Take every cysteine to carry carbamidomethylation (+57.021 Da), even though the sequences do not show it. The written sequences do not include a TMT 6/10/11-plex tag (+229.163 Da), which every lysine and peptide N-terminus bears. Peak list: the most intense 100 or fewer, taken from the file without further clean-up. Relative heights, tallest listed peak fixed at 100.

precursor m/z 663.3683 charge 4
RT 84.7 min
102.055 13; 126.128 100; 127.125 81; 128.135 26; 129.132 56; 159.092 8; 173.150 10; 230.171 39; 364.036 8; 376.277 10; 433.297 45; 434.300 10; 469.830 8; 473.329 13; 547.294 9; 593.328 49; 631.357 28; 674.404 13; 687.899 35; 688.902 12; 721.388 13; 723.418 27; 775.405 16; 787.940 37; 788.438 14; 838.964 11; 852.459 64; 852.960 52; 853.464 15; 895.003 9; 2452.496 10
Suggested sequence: STELDKELAEELLQCGK 99%
Calculated mass: 2649.4504 Da; Error: -2.4 ppm; Share of listed intensity explained: 88%; Cleavages seen: 11 of 16; Protein match: Uridine phosphorylase (upp1, A0A8M6YTG2); Species: Danio rerio; Neutral mass: 2649.444 Da
Fragment annotation: tag reporter (126.13); tag reporter (127.13); b11++ (852.46); tag reporter (129.13); b11++ isotope (852.96); y3+ (593.33); y2+ (433.30); whole tag (230.17); b10++ (787.94); b8++ (687.90); b7++ (631.36); b9++ (723.42); tag reporter (128.14); b5+ (775.41); b11++ 2nd isotope (853.46); b10++ isotope (788.44); E immonium (102.06); y4+ (721.39); y1+ (376.28); y2+ isotope (434.30); b3+ (547.29)

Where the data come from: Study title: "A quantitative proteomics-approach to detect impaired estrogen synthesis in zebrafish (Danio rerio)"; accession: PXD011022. The origin of the sample is Danio rerio. The sample: material: liver; time: 21 days exposure. The digestion used trypsin. Analysis was carried out on Q Exactive.